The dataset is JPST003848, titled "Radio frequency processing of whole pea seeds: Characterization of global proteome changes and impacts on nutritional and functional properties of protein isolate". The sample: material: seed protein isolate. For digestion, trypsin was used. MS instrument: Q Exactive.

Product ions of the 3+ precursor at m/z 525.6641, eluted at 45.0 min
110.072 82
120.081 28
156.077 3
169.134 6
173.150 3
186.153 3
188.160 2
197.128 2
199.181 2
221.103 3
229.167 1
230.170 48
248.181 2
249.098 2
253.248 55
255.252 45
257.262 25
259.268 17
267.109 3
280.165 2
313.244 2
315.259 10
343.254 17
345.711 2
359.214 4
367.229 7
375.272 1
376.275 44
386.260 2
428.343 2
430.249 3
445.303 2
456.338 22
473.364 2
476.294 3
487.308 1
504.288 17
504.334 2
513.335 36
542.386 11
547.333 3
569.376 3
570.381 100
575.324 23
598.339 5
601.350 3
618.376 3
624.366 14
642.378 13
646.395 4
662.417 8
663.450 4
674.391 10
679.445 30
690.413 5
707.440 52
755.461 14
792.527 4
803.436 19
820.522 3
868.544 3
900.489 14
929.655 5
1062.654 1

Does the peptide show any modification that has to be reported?
Yes, it is modified: a TMT 6/10/11-plex tag on the N-terminus and a TMT 6/10/11-plex tag on K9.

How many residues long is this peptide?
Its length is 9 residues.

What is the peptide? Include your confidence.
1. [+229.1629]-ILNHLIEHK[+229.1629], 0.99

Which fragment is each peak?
110.072: immonium H
230.170: intact tag
249.098: EH-H2O internal
267.109: EH internal
315.259: a(1)
343.254: b(1)
345.711: b(4)-NH3(2+)
376.275: y(1)
428.343: a(2)
456.338: b(2)
513.335: y(2)
542.386: a(3)
570.381: b(3)
624.366: y(3)-H2O
642.378: y(3)
679.445: a(4)
690.413: b(4)-NH3
707.440: b(4)
755.461: y(4)
792.527: a(5)
820.522: b(5)
868.544: y(5)
1062.654: b(7)
Another precursor seems to contribute: [+229.1629]-HHAVEPVTSFFNQK[+229.1629] (4+), giving b(2) 504.288, y(2) 504.334, b(3) 575.324, y(3) 618.376, b(4) 674.391, b(5) 803.436, b(6) 900.489